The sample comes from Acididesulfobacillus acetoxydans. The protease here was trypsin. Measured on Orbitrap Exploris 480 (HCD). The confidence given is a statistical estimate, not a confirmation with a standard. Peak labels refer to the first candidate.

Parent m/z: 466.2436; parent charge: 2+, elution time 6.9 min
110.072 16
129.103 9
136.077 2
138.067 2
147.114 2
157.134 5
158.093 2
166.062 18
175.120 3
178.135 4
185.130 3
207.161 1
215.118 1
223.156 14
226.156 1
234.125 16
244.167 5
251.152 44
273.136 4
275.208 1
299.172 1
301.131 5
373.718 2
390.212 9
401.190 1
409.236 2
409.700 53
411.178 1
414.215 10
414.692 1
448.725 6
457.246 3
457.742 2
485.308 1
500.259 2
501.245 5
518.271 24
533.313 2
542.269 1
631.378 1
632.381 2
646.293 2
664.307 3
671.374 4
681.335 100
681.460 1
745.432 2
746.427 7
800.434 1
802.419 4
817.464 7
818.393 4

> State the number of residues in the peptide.
8 residues in total.

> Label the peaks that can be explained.
175.120 [y1 +R]; 390.212 [y4 +GTG]; 518.271 [y5 +Q]; 681.335 [y6 +Y]; 818.393 [y7 +H]; 409.700 [y7²⁺]; 251.152 [b2 +LH]; 414.215 [b3 +Y]; 158.093 [y1-NH3]; 215.118 [y2-NH3]; 500.259 [y5-H2O]; 501.245 [y5-NH3]; 664.307 [y6-NH3]; 401.190 [y7-NH3²⁺]; 223.156 [a2]; 273.136 [internal HY-CO]; 301.131 [internal HY]; 110.072 [imm. H]; 136.077 [imm. Y]

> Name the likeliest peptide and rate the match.
  LHYQGTGR [99%]

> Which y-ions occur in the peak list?
y1, y4, y5, y6 and y7.